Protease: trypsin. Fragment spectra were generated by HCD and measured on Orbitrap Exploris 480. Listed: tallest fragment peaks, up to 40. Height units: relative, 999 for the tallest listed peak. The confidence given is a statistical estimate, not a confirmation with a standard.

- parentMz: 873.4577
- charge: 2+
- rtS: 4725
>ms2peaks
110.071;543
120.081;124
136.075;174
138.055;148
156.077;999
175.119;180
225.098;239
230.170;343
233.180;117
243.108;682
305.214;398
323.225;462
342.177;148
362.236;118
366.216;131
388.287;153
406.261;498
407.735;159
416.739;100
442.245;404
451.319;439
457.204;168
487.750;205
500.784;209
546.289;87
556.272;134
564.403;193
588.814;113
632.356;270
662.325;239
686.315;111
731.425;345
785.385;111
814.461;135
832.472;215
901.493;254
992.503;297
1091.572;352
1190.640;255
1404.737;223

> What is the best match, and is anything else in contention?
#1 [TMTpro]-TPEVTC[Carbamidomethyl]VVVDVSH [near certain, 99%]

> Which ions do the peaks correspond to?
110.071: imm(H)
156.077: y1+
225.098: y2-H2O+
243.108: y2+
305.214: whole tag
342.177: y3+
406.261: b1+
457.204: y4+
556.272: y5+
632.356: b3+
686.315: internal PEVTC[Carbamidomethyl]V
731.425: b4+
814.461: b5-H2O+
832.472: b5+
992.503: b6+
1091.572: b7+
1190.640: b8+
1404.737: b10+